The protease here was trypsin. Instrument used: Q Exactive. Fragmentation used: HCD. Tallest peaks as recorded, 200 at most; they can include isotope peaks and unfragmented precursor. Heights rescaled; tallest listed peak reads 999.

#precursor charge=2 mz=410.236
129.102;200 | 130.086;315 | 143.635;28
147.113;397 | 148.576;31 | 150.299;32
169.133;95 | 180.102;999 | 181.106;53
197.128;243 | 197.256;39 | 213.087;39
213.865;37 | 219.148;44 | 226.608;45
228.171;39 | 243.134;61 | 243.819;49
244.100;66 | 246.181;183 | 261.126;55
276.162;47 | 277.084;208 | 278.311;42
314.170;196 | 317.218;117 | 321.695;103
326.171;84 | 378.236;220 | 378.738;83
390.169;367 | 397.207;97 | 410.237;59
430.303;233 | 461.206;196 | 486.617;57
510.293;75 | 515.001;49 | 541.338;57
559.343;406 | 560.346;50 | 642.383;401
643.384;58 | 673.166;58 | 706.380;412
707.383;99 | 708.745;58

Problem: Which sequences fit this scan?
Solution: LM[+15.9949]ELAVK
P(correct): 99%

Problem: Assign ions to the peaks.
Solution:
147.11  y1
246.18  y2
317.22  y3
430.30  y4
559.34  y5
706.38  y6
261.13  b2
390.17  b3
129.10  y1-H2O
130.09  y1-NH3
228.17  y2-H2O
541.34  y5-H2O
642.38  y6-CH4SO
197.13  b2-CH4SO
326.17  b3-CH4SO
510.29  b5-CH4SO
378.24  precursor-CH4SO^2
410.24  precursor^2
314.17  ELA internal
461.21  M[+15.9949]ELA internal
378.74  precursor-CH4SO^2 13C
560.35  y5 13C
643.38  y6-CH4SO 13C
707.38  y6 13C

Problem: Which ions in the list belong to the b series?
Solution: b2 and b3.